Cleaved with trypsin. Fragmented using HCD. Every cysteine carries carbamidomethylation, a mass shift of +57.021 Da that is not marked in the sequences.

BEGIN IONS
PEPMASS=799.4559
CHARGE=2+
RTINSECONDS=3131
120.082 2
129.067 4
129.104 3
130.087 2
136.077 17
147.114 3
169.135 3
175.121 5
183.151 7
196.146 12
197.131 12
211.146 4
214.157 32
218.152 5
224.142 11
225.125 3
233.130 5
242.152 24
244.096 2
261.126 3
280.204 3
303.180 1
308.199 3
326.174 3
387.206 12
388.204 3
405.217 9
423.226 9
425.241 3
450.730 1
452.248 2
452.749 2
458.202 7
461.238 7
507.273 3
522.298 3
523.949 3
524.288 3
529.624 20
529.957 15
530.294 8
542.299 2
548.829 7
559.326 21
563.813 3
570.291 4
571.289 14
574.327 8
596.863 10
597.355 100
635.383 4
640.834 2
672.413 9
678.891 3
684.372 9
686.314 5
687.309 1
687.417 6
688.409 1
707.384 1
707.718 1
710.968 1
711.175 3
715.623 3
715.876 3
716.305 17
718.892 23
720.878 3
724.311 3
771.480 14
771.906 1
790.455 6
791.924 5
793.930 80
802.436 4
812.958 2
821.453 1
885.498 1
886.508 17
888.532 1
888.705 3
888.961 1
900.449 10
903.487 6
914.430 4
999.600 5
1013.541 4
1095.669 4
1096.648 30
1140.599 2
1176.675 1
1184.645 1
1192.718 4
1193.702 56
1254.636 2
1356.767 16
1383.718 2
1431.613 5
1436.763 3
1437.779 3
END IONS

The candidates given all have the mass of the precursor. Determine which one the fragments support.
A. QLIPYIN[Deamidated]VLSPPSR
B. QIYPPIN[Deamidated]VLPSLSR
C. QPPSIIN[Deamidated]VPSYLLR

Candidate B. The b and y ions that match come to 4 for A, 14 for B and 1 for C.

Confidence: 0.99
Peak identities: y11++ (597.355) | y11 (1193.702) | a2 (214.157) | y10 (1096.648) | b2 (242.152) | y5 (559.326) | y8 (886.508) | Y immonium (136.077) | y12 (1356.767) | y7 (771.480) | b3-H2O (387.206) | b2-H2O (224.142) | b3 (405.217) | y6 (672.413) | int(PPIN[Deamidated]) (423.226) | int(PI-CO) (183.151) | y10++ (548.829) | precursor-H2O++ (790.455) | y9 (999.600) | y1 (175.121) | int(YP-CO) (233.130) | int(PI) (211.146) | int(PPIN[Deamidated]VL) (635.383) | int(PIN[Deamidated]V) (425.241) | int(PIN[Deamidated]) (326.174) | int(PPI) (308.199) | int(PPIN[Deamidated]V) (522.298) | int(YP) (261.126) | b2-NH3 (225.125) | y12++ (678.891) | y5-NH3 (542.299) | y11-NH3 (1176.675)